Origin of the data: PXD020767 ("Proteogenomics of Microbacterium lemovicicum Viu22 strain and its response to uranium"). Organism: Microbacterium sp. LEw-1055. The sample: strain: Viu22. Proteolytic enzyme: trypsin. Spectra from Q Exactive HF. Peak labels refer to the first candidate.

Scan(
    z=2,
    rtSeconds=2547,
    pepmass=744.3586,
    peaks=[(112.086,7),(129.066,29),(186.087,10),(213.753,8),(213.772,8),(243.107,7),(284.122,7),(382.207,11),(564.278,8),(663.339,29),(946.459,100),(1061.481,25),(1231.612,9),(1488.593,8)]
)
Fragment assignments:
y5	564.278
y6	663.339
y9	946.459
y10	1061.481
y12	1231.612
b2	129.066
GQ internal	186.087
GQG internal	243.107
immonium R-NH3	112.086
Assignment: AGQGLDPADVTSSNR
Confidence: highly likely, 90%
Modified residues: none | Order taken from the database: A1-G2, G4-L5, P7-D9, T11-R15